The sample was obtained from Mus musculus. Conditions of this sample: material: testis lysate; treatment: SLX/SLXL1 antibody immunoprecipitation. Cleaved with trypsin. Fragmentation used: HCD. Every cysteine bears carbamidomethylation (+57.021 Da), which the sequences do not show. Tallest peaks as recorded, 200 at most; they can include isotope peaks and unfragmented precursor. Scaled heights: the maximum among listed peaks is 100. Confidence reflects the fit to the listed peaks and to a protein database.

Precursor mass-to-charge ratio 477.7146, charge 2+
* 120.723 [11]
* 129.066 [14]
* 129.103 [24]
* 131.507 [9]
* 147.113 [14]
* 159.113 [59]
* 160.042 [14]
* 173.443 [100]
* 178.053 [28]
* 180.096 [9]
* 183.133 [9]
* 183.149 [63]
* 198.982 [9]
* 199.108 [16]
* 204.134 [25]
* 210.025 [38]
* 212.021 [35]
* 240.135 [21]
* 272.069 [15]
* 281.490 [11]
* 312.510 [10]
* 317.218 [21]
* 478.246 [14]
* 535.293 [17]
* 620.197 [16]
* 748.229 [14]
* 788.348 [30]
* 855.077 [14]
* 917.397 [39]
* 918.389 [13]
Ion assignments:
- y1-H2O, 129.103
- y1, 147.113
- y2, 204.134
- b2-NH3, 272.069
- y3, 317.218
- y5, 535.293
- b5-H2O, 620.197
Sequences that fit: {"QCMSMLGK": "near certain, 99%"}
Elemental formula: C37H67N11O12S3; Theoretical neutral mass: 953.4133 Da; Mass error: +1.4 ppm; Intensity explained: 18%; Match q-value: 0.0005; From protein: Disintegrin and metalloproteinase domain-containing protein 5 (Adam5, Q3TTE0); Residues: 498-505; Species: Mus musculus; Measured neutral mass: 953.415 Da